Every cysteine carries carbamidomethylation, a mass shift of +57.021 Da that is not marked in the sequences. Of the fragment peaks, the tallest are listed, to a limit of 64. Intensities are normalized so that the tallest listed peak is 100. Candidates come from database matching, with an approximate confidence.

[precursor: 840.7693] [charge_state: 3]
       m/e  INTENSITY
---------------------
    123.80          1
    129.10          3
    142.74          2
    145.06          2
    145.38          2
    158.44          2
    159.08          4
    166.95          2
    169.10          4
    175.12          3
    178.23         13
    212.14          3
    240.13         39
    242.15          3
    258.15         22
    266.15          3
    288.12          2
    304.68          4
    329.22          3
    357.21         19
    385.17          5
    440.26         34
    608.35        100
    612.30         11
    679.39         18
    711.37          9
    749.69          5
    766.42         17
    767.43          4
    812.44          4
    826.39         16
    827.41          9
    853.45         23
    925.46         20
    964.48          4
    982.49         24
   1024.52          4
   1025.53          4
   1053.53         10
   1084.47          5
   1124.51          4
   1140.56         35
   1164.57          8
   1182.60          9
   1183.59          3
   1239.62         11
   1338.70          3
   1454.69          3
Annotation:
- y1+, 175.12
- y4+, 440.26
- y6+, 608.35
- y6++, 304.68
- y7+, 679.39
- y8+, 766.42
- y9+, 853.45
- y10+, 982.49
- y11+, 1053.53
- y12+, 1140.56
- y13+, 1239.62
- y14+, 1338.70
- b2+, 159.08
- b3+, 258.15
- b4+, 357.21
- b13+, 1182.60
- y10-H2O+, 964.48
- b3-H2O+, 240.13
- b13-H2O+, 1164.57
- a4+, 329.22
- int(PA), 169.10
- int(ATD), 288.12
- int(PATD), 385.17
Best match: ASVVPATDAGVVDVVSAESSAPAPPAR
Conf.: 0.99
Mods: none
Formula: C108H178N30O39
Cleavages seen: 14 of 26
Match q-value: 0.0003
Protein: Unconventional myosin-IXa-like isoform X2 (LOC113503375, A0A7E5WJV4)
Position in protein: 1303-1329
Neutral mass: 2519.286 Da

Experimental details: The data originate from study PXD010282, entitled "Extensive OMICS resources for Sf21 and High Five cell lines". The study's record names Spodoptera frugiperda and Trichoplusia ni. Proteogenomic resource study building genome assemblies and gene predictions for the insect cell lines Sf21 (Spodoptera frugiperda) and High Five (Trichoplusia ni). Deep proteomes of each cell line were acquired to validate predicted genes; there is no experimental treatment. The sample: strain: High Five; material: cells; extract: tryptic peptides, high pH reversed-phase prefractionated; method: MaxQuant Andromeda peak list, HCD FTMS. Digestion enzyme: trypsin. Charge deconvolution was applied to those fragments whose charge was readable.